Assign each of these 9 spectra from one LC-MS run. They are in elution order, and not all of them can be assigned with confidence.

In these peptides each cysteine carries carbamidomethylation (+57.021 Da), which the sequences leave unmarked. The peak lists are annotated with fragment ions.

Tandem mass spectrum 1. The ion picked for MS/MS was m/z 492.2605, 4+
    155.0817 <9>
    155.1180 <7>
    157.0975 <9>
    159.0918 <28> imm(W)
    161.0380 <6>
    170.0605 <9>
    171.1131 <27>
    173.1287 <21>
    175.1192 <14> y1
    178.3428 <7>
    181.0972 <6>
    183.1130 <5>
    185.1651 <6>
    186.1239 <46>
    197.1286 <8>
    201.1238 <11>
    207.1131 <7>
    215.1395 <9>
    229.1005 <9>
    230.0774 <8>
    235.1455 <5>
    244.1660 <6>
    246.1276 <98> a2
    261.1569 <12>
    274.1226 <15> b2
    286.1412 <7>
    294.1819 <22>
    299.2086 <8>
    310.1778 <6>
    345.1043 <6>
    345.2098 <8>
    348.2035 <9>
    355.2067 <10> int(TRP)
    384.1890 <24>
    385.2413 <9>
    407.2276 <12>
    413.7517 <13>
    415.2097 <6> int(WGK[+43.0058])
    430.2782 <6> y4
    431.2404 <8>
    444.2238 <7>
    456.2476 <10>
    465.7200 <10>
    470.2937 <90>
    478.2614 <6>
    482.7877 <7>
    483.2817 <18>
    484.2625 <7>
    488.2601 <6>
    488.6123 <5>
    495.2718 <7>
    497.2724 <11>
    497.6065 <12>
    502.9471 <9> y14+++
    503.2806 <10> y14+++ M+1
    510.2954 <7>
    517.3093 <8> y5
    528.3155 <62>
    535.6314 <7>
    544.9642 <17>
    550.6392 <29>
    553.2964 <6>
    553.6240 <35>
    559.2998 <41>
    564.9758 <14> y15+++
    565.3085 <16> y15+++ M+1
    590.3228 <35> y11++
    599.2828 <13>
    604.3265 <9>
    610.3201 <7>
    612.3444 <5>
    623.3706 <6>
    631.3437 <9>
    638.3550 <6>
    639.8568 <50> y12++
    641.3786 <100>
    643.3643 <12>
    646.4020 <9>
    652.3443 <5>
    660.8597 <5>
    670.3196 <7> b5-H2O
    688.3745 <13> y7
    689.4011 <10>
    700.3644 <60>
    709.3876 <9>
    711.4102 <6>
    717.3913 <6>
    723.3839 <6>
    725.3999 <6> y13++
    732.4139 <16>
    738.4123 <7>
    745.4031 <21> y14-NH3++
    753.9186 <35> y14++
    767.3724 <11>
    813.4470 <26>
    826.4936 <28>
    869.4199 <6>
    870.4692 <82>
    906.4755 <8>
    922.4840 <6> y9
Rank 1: CIWGK[+43.0058]VTRPHGNSGVVR
Match confidence: strong, 85%
Not ruled out: anything else [very weak, 15%]
Mass error: +0.7 ppm

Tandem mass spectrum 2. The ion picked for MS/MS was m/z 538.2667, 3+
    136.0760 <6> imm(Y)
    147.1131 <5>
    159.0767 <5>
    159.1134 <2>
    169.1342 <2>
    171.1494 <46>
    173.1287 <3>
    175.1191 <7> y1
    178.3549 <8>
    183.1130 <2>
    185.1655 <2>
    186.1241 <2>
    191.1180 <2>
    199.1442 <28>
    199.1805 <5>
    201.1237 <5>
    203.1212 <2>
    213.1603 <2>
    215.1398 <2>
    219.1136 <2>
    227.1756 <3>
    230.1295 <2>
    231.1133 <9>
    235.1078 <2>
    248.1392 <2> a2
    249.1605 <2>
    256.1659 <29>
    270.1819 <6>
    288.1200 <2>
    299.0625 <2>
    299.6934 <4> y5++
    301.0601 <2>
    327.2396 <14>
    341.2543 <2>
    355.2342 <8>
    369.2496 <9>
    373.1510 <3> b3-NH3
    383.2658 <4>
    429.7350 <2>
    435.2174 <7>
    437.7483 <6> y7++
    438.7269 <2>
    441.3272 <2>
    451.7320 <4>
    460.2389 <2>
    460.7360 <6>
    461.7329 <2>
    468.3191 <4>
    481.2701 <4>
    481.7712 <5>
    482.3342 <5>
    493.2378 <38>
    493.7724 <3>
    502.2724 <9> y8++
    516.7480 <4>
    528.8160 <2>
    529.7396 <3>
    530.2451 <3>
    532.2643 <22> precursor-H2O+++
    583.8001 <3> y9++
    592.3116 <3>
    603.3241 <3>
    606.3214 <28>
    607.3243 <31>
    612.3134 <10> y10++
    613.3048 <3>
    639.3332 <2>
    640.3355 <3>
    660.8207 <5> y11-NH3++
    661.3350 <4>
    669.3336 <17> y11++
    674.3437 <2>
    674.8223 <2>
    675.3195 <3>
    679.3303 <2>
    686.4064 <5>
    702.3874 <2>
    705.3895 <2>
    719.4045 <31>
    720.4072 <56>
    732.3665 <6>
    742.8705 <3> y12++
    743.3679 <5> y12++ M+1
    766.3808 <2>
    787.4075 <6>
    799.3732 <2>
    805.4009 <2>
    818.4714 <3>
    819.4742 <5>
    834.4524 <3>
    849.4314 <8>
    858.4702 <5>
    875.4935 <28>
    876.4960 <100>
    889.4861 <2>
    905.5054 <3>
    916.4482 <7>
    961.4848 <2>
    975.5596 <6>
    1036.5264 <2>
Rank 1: QFNGYEFEGRPLR
Match confidence: strong, 90%
Mass error: -0.7 ppm

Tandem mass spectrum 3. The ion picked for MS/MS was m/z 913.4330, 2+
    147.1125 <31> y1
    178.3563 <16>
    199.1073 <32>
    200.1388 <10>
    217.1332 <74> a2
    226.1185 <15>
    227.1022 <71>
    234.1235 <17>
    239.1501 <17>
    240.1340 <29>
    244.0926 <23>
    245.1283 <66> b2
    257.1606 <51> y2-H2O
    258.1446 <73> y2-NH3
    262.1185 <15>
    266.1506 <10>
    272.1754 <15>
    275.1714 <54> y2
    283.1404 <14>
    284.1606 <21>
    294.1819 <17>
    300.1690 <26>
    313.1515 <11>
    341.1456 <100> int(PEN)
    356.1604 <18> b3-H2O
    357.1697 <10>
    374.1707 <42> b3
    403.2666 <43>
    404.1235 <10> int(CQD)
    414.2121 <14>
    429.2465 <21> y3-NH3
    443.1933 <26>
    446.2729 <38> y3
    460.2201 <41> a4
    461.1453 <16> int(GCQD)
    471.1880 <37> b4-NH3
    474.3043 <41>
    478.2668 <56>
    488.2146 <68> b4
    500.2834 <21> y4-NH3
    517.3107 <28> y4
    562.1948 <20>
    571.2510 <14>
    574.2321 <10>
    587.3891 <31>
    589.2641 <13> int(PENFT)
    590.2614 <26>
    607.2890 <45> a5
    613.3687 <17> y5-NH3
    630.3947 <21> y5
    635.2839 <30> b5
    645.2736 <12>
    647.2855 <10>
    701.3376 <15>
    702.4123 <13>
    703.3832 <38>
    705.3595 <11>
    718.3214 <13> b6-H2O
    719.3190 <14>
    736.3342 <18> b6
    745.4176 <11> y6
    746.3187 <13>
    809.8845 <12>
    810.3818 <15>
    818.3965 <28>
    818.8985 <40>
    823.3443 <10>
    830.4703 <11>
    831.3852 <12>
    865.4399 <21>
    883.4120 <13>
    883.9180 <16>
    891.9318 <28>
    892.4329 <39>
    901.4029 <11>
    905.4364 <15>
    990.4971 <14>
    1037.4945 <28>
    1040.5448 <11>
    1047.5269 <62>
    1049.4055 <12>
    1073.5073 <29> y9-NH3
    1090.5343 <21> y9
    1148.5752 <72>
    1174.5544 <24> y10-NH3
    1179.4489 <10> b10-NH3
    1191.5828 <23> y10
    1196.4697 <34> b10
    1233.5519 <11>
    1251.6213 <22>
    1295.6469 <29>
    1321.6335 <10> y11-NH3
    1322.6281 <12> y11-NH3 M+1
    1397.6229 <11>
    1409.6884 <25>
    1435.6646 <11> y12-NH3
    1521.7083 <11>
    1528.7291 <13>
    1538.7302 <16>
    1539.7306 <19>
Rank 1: FPENFTGCQDLAK[+43.0058]QK
Match confidence: strong, 85%
Not ruled out: anything else [very weak, 15%]
Mass error: +2.7 ppm
From protein: Photosystem I reaction center subunit N, chloroplastic (PSAN, P49107)

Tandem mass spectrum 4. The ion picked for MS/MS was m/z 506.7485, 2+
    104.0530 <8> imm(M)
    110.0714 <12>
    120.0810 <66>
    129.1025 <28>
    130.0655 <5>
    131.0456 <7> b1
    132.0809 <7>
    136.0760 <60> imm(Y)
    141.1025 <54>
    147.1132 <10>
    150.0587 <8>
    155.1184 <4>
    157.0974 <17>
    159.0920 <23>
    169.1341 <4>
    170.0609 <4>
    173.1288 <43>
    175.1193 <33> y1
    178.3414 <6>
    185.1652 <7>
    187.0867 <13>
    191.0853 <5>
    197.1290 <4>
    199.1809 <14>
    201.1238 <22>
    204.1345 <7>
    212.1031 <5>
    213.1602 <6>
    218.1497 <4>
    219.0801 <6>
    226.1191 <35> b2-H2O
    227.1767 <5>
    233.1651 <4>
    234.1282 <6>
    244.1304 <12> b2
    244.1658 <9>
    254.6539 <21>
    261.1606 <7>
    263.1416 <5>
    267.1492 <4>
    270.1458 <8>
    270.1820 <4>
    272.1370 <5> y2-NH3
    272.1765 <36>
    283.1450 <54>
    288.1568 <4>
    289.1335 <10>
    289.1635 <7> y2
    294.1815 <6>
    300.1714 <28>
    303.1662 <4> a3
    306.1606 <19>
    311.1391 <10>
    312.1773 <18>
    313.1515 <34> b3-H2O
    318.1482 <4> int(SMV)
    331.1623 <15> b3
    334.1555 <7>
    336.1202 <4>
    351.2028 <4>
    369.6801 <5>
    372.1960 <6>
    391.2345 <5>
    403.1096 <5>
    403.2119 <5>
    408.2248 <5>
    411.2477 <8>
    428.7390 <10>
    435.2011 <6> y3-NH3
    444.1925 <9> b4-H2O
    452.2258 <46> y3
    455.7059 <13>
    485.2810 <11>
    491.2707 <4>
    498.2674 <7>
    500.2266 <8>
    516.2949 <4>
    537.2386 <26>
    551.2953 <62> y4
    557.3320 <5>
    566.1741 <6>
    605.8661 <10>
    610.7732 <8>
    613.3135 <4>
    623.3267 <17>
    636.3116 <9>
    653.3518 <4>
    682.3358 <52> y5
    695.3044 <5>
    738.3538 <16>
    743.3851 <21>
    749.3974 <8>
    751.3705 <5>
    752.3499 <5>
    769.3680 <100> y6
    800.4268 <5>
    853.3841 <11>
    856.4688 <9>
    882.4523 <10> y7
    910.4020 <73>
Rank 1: [+43.0058]-SLSMVYNR
Match confidence: strong, 90%
Mass error: +1.7 ppm

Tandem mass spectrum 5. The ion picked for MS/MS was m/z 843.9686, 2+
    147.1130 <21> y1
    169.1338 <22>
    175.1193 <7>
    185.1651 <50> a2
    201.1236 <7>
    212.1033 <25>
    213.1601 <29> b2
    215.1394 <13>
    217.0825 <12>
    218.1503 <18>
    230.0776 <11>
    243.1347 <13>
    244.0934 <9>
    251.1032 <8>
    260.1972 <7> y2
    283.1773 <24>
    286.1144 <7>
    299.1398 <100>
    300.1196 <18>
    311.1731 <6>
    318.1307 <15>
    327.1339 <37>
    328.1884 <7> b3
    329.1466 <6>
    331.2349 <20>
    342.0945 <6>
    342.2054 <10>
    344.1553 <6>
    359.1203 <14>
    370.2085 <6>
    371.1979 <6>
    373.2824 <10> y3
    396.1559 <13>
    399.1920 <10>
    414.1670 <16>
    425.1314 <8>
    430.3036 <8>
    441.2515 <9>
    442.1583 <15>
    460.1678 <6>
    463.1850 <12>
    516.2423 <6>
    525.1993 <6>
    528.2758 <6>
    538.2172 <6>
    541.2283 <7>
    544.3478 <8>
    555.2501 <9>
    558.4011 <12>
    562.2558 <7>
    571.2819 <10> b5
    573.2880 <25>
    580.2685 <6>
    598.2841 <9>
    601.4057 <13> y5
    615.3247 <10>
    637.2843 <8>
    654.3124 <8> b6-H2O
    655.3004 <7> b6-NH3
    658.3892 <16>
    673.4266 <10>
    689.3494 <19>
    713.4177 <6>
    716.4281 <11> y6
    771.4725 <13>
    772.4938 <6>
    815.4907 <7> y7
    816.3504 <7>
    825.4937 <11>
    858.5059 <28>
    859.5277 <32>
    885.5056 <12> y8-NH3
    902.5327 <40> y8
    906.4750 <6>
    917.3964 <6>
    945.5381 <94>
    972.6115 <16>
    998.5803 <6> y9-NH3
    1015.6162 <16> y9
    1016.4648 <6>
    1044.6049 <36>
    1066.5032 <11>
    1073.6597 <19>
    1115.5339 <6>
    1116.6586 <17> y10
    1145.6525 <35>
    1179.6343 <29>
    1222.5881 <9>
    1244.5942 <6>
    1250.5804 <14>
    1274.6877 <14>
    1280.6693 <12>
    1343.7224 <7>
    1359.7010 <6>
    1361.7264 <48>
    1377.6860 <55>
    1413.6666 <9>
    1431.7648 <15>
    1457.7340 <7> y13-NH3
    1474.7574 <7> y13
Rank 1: IVDNETISVDGK[+43.0058]LIK
Match confidence: strong, 90%
Mass error: +1.6 ppm

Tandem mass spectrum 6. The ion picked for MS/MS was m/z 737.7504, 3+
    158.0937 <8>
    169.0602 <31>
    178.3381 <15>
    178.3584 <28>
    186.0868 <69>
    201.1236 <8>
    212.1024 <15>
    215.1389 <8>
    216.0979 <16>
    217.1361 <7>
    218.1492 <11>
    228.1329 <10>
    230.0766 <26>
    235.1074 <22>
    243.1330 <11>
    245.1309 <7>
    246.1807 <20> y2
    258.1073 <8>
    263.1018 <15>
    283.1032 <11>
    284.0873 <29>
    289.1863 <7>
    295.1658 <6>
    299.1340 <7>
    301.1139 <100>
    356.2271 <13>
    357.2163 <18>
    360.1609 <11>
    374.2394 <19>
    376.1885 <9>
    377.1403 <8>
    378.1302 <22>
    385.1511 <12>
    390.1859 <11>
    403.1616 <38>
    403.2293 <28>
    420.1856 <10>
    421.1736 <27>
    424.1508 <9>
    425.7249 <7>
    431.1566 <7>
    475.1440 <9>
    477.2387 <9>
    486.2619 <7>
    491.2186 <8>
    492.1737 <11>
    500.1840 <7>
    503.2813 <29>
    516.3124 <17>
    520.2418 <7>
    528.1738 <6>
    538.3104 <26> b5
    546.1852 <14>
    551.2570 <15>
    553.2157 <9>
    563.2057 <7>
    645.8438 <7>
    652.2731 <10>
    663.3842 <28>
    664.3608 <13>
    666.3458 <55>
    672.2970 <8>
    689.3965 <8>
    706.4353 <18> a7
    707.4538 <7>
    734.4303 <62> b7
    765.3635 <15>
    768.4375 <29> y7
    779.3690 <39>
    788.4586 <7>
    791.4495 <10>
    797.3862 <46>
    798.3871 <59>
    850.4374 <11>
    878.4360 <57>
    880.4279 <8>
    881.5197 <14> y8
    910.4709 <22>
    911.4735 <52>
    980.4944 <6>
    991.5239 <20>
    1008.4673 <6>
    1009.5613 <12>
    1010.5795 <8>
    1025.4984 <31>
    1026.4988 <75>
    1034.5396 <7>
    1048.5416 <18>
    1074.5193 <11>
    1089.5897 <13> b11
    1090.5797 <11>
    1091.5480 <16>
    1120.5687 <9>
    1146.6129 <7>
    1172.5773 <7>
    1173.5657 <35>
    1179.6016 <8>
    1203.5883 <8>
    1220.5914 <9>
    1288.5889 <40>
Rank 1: [+43.0058]-AGRPIPVPNSGIQISQLGHVK
Match confidence: very weak, 30%
Not ruled out: anything else [moderate, 70%]

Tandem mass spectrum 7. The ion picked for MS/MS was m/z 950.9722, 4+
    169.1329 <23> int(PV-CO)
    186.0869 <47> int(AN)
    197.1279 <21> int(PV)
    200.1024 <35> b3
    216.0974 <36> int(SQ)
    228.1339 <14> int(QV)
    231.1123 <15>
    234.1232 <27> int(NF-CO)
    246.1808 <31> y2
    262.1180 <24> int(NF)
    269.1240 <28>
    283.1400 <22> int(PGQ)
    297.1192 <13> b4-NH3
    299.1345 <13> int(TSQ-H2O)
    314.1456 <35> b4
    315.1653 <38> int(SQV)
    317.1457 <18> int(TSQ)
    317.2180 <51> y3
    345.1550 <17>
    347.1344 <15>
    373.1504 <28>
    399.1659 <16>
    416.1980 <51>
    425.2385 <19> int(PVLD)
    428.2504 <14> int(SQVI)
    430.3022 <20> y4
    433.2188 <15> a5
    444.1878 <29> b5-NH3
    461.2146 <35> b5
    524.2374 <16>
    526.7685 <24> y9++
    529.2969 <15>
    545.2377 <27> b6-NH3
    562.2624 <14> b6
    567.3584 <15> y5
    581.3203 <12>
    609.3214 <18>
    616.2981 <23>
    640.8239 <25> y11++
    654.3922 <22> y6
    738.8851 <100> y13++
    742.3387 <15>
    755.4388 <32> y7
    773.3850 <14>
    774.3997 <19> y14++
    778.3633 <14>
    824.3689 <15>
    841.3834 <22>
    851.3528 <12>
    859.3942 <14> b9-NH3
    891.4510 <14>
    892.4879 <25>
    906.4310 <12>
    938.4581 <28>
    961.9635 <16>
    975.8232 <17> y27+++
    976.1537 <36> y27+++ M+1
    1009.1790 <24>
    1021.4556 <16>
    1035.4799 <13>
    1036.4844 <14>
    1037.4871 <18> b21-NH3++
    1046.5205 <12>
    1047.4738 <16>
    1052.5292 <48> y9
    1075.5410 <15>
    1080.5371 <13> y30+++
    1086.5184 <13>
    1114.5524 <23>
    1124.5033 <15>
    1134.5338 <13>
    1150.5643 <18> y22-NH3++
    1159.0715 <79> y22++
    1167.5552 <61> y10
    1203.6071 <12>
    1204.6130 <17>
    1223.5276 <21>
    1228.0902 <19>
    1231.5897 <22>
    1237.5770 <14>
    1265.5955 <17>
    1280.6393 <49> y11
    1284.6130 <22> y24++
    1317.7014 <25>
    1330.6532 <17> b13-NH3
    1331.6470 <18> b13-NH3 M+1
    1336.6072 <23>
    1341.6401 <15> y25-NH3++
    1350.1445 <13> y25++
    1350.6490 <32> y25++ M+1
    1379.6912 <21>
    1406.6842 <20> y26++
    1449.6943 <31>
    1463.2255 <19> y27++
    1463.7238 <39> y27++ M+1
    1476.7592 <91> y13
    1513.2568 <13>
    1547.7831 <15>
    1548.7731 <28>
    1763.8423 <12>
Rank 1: GAANFTSQVIIMNHPGQIGN[-17.0265]GYAPVLDCHTSHIAVK
Match confidence: weak, 40%
Not ruled out: GAANFTSQVIIMNHPGQ[-17.0265]IGNGYAPVLDCHTSHIAVK [very weak, 30%]; anything else [very weak, 30%]
The site of the modification is ambiguous.

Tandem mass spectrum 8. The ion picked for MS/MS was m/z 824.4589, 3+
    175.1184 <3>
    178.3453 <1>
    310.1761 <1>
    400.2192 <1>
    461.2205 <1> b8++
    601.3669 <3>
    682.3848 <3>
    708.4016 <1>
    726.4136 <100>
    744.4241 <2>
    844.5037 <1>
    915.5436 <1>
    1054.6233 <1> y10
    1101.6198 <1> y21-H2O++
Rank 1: [+43.0058]-HAAPNCKVLVVANPANTNALILK
Match confidence: very weak, 30%
Not ruled out: HAAPNCK[+43.0058]VLVVANPANTNALILK [very weak, 5%]; anything else [moderate, 65%]
The site of the modification is ambiguous.

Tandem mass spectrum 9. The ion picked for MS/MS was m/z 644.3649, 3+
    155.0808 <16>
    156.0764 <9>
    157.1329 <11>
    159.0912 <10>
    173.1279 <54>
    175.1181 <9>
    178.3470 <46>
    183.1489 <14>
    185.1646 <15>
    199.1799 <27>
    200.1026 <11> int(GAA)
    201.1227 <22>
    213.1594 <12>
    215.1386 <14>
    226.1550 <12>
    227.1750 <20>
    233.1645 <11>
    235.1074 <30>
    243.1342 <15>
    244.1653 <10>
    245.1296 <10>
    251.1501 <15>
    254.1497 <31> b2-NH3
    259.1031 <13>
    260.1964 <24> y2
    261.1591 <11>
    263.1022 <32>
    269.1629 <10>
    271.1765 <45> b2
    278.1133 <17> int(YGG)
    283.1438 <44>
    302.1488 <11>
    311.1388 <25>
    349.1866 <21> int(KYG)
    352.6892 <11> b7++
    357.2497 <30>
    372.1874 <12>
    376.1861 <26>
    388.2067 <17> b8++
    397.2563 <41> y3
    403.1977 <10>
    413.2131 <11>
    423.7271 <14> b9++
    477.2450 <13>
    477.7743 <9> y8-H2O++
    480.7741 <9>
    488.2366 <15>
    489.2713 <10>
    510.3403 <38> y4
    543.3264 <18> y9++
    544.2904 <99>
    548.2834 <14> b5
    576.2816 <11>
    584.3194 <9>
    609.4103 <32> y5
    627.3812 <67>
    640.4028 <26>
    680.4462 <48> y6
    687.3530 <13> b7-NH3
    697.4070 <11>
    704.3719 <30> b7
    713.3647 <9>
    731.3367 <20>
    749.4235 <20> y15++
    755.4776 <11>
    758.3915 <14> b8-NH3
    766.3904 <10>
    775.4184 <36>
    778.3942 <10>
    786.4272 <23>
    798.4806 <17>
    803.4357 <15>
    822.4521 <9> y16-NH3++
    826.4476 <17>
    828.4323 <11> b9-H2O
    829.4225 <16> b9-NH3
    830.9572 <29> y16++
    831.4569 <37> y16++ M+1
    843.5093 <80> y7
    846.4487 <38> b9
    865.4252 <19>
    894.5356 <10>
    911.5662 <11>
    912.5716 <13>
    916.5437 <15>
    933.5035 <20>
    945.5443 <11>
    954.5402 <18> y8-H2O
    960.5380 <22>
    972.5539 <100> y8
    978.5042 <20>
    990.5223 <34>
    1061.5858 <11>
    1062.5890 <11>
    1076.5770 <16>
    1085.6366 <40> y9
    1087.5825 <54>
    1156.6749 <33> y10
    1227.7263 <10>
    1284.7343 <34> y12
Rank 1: [+43.0058]-VKYGGVGAAIEYAVLHLK
Match confidence: moderate, 80%
Not ruled out: anything else [very weak, 20%]

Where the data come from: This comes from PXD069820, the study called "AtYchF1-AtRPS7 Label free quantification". The sample was sourced from Arabidopsis thaliana. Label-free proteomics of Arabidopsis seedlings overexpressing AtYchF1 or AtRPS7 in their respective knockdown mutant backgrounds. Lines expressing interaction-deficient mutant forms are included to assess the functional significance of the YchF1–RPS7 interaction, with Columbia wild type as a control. Experimental condition: material: whole seedlings; time: 11 days old. Digestion protease: trypsin. MS2 spectra: HCD, acquired on Orbitrap Fusion Lumos.